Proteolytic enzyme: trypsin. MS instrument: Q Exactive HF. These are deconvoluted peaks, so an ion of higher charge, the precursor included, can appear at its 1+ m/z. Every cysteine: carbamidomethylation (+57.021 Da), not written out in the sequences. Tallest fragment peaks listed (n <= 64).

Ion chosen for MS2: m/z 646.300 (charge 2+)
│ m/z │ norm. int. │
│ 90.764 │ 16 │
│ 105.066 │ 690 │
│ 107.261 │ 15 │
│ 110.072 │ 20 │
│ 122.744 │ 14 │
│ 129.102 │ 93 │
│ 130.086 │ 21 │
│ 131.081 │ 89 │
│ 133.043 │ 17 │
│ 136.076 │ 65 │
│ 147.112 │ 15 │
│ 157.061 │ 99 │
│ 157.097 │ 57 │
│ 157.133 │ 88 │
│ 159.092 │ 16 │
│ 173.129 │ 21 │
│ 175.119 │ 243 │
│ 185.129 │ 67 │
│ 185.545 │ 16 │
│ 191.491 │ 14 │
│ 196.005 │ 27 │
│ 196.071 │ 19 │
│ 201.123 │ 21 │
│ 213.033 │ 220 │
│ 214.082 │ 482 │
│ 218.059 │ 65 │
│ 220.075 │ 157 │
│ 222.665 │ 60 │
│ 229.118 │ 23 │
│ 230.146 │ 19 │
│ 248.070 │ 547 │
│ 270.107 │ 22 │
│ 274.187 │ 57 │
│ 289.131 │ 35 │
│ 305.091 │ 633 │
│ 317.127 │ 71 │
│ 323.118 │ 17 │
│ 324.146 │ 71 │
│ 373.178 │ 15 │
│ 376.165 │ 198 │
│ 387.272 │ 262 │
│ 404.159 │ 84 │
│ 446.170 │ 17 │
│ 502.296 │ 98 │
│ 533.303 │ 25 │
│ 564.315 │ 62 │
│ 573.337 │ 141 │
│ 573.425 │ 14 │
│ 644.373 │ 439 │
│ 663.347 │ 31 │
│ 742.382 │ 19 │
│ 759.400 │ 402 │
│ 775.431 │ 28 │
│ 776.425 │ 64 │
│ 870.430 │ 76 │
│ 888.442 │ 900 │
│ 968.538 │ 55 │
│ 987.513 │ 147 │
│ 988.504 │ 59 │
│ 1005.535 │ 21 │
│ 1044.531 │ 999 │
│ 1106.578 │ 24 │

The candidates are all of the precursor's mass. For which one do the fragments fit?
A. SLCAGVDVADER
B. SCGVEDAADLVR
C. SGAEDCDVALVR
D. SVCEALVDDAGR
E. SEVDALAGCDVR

B, peptide SCGVEDAADLVR. Matched b and y ion counts: 2 for A, 13 for B, 3 for C, 1 for D and 2 for E.

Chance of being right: 0.99
Annotated peaks: y10+ at 1044.53 | y8+ at 888.44 | b3+ at 305.09 | b2+ at 248.07 | y6+ at 644.37 | y7+ at 759.40 | y3+ at 387.27 | y1+ at 175.12 | a4+ at 376.17 | a2+ at 220.08 | y9+ at 987.51 | y5+ at 573.34 | y4+ at 502.30 | internal GV-CO at 129.10 | b4+ at 404.16 | y8-H2O+ at 870.43 | internal CGV at 317.13 | internal CG at 218.06 | y2+ at 274.19 | internal GV at 157.10 | internal VE at 229.12 | internal VE-CO at 201.12 | imm. C(cam) at 133.04 | internal CGVE at 446.17